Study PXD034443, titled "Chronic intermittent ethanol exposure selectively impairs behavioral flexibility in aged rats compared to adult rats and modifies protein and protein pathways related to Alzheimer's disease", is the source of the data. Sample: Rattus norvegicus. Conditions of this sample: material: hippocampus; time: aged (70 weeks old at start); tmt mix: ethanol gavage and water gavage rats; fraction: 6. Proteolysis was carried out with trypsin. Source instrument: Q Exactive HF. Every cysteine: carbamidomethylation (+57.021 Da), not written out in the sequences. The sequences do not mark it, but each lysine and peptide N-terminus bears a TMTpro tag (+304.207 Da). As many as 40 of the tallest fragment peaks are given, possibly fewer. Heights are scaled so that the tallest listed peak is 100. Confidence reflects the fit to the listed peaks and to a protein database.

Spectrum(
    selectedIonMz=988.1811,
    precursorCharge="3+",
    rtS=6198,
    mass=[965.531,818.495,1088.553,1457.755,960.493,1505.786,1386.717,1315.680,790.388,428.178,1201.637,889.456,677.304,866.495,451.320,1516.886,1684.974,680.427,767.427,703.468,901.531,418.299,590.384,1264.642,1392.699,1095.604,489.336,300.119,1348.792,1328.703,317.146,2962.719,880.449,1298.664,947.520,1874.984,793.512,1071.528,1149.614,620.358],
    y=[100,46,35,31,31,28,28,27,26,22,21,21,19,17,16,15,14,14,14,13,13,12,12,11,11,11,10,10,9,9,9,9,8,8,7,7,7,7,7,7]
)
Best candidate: IATLDM(ox)PSDQLAANLQAVINEVCR (prob. 99%)
PTMs: oxidation on M6
Chemical formula: C119[13C]7H213N33[15N]2O42S2
Calculated monoisotopic mass: 2961.5224 Da
Precursor mass error: -0.3 ppm
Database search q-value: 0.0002
Species: Rattus norvegicus
Peak identities:
300.119: internal PSD
418.299: b1
428.178: internal PSDQ
489.336: b2
590.384: b3
677.304: y5
703.468: b4
790.388: y6
818.495: b5
889.456: y7
901.531: b6-CH4SO
947.520: b6-H2O
960.493: y8
965.531: b6
1071.528: y9-NH3
1088.553: y9
1149.614: b8
1201.637: y10
1264.642: b9
1298.664: y11-NH3
1315.680: y11
1328.703: b10-CH4SO
1386.717: y12
1392.699: b10
1457.755: y13
1505.786: b11
1874.984: b15